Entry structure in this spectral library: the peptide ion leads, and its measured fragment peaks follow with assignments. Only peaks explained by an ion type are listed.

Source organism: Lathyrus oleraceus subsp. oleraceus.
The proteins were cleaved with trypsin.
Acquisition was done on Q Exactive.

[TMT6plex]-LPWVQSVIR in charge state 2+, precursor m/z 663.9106
* 159.092:35 W immonium
* 175.119:186 y1
* 230.170:999 whole tag
* 271.176:46 y2-NH3
* 288.203:21 y2
* 297.156:41 VQS-H2O internal
* 315.166:81 VQS internal
* 315.259:287 a1
* 343.254:256 b1
* 383.207:111 PWV internal
* 474.304:29 y4
* 511.265:48 PWVQ internal
* 585.334:18 y5-NH3
* 598.299:32 PWVQS internal
* 602.360:22 y5
* 626.386:138 b3
* 701.431:55 y6
* 725.453:99 b4
* 853.516:32 b5
* 887.507:91 y7
* 940.540:20 b6
* 967.537:27 y8-NH3
* 984.561:542 y8
ID confidence: 0.99